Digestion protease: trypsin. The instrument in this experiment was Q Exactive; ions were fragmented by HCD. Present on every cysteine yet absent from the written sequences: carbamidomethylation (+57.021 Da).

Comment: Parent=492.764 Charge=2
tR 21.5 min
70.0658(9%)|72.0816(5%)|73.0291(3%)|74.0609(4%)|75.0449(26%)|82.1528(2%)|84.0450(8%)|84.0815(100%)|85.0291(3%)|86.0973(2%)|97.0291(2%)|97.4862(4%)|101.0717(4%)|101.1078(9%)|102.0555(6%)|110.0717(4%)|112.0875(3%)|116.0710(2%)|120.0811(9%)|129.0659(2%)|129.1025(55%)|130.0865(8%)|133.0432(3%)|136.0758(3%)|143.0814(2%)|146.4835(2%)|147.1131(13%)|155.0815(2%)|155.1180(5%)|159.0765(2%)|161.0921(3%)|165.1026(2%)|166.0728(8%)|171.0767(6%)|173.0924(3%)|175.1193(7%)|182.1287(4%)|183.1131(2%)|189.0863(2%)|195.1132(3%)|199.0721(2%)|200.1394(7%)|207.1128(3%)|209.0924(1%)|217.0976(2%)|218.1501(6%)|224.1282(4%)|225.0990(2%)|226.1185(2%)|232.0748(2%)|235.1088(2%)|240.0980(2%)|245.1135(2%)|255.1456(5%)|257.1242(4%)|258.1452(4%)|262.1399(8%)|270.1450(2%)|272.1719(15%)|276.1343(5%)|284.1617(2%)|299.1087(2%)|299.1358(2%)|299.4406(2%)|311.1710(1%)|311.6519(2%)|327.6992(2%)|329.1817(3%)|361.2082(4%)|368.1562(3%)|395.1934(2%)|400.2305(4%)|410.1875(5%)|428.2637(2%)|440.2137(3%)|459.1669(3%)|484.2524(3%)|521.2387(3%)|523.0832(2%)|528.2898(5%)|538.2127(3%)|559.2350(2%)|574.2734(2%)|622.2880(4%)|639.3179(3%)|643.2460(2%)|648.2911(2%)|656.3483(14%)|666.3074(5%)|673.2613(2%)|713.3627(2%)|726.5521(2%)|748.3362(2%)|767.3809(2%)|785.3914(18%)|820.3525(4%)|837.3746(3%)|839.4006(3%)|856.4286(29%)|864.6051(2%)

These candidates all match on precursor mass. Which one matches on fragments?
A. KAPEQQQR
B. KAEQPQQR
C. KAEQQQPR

Choice C, KAEQQQPR. Matched b and y fragment ions: 4 for A, 7 for B and 10 for C.

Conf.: almost certain, 99%
Fragment assignments: Imm-P at 70.0658 | Imm-E-H2O at 84.0450 | Imm-K-NH3 at 84.0815 | Imm-Q at 101.0717 | a1 at 101.1078 | Imm-E at 102.0555 | Imm-R-NH3 at 112.0875 | y1 at 175.1193 | b2-H2O at 182.1287 | b2-NH3 at 183.1131 | b2 at 200.1394 | y2-NH3 at 255.1456 | y2 at 272.1719 | b3-H2O at 311.1710 | b3 at 329.1817 | y3 at 400.2305 | b4-NH3 at 440.2137 | p-NH3²⁺ at 484.2524 | y4 at 528.2898 | y5-NH3 at 639.3179 | y5 at 656.3483 | b6 at 713.3627 | y6-H2O at 767.3809 | y6 at 785.3914 | y7-NH3 at 839.4006 | y7 at 856.4286